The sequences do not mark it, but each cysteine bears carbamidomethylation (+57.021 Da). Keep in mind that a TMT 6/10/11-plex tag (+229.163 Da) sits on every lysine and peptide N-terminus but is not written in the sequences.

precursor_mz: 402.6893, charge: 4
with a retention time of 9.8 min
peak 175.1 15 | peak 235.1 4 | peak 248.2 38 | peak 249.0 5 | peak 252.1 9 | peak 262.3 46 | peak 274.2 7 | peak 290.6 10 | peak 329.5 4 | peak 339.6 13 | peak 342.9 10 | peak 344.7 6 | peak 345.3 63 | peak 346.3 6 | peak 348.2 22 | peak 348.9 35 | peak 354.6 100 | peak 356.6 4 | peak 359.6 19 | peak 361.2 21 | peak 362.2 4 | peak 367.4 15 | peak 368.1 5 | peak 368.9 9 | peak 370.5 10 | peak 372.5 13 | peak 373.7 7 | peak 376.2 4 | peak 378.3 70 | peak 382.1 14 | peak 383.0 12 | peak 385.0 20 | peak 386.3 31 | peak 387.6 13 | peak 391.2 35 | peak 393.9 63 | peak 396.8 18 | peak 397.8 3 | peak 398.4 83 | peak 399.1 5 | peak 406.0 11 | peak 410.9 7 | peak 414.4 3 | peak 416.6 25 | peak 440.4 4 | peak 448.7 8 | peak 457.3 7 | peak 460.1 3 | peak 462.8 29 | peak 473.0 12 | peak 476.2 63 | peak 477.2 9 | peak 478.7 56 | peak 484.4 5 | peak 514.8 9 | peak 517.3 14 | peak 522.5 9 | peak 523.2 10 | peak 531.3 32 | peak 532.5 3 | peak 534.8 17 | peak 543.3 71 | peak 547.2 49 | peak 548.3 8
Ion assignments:
y1	175.1
y3	361.2
y4	476.2
y5	547.2
y6 2+	342.9
y8 2+	457.3
y9 2+	514.8
y10 2+	543.3
b2	386.3
b3 2+	262.3
b5 2+	348.2
b7 2+	462.8
b8 2+	531.3
b6-H2O 2+	396.8
prec-H2O 4+	398.4
y3 13C	362.2
y4 13C	477.2
y5 13C	548.3
Potential peptides:
- VGHGDDNHADADR 99%
Modified residues: only the fixed ones
Calculated mass: 1606.7287 Da
Precursor mass error: -0.4 ppm
Intensity explained: 39%
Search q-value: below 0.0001
Protein: Phosphatidylinositol-3-phosphate phosphatase MTMR1 (Mtmr1, Q9Z2C4)
Location: 489-501
Residues whose order the peaks leave open: V1-G2, D6-N7, A11-D12

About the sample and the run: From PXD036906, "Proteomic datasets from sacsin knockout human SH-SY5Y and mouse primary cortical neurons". The sample under study is from Mus musculus. Protease: trypsin. Fragmentation by CID. Expect fragment mass errors of up to 0.5 m/z.